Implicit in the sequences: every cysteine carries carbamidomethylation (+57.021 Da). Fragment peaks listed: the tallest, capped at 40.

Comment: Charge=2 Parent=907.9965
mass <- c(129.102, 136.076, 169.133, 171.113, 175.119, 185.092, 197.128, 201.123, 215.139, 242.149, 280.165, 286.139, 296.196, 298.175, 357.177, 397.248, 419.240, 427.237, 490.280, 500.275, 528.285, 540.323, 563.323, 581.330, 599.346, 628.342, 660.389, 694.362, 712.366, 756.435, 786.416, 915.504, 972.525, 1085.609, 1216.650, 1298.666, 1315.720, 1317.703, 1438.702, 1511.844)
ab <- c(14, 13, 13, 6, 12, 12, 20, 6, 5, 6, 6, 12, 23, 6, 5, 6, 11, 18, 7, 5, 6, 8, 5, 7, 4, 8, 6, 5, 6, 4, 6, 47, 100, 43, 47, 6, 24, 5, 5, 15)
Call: TTTPVVMIGPGTGIAPFR, almost certain
Mods: none; Theoretical neutral mass: 1813.9760 Da; Bond coverage: 10 of 17; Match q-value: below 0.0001; Observed mass: 1813.978 Da
Ion assignments:
175.119,y1+
419.240,y3+
490.280,y4+
660.389,y6+
915.504,y9+
972.525,y10+
1085.609,y11+
1216.650,y12+
1315.720,y13+
1511.844,y15+
500.275,b5+
599.346,b6+
185.092,b2-H2O+
286.139,b3-H2O+
581.330,b6-H2O+
712.366,b7-H2O+
169.133,internal PV-CO
171.113,internal IG
197.128,internal PV
242.149,internal GIA
280.165,internal TPV-H2O
296.196,internal PVV
298.175,internal TPV
397.248,internal TPVV
427.237,internal PVVM
540.323,internal PVVMI

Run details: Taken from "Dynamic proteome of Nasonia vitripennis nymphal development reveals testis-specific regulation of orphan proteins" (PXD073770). The material is from Nasonia vitripennis. Proteolytic enzyme: trypsin. Mass spectrometer: Q Exactive HF.